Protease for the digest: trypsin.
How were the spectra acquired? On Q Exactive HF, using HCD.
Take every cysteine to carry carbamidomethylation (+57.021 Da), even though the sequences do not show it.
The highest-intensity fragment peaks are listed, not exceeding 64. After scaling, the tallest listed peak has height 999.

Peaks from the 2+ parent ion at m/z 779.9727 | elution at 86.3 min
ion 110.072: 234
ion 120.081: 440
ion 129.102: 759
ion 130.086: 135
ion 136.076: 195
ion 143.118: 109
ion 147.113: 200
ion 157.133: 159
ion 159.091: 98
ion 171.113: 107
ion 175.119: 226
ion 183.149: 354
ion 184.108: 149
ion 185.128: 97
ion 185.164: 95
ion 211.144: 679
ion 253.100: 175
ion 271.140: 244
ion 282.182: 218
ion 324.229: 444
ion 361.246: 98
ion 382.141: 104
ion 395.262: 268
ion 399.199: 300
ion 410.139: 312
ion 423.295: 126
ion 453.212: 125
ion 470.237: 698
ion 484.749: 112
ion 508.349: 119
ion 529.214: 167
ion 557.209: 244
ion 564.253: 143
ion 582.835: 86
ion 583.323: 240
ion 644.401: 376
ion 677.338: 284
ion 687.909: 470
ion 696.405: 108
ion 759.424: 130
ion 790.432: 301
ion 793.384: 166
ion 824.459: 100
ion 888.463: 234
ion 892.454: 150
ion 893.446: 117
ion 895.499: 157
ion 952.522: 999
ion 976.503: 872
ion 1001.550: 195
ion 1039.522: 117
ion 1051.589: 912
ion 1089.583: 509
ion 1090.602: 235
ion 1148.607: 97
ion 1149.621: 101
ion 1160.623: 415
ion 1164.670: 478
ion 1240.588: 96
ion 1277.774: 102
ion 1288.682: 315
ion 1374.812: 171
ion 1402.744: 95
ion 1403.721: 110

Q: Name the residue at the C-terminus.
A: It is lysine (K).

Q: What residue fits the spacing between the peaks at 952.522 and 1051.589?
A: The gap equals 99.067 and corresponds to valine (V), which has a residue mass of 99.068.

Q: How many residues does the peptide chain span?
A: The peptide is 15 residues long.

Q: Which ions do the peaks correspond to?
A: 147.113 [y1 +K], 470.237 [y4 +HAD], 583.323 [y5 +I], 696.405 [y6 +L], 824.459 [y7 +Q], 895.499 [y8 +A], 952.522 [y9 +G], 1051.589 [y10 +V], 1164.670 [y11 +I], 582.835 [y11++], 1277.774 [y12 +L], 1374.812 [y13 +P], 687.909 [y13++], 185.128 [b2 +AL], 282.182 [b3 +P], 395.262 [b4 +L], 508.349 [b5 +I], 129.102 [y1-H2O], 130.086 [y1-NH3], 453.212 [y4-NH3], 157.133 [a2], 324.229 [int LPL], 423.295 [int PLIV], 110.072 [imm(H)]

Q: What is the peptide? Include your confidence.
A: ALPLIVGAQLIHADK 0.98

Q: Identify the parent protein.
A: Heterochromatin protein 1-binding protein 3 (HP1BP3, Q5SSJ5), residues 15 to 29.

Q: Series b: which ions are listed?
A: b2, b3, b4 and b5.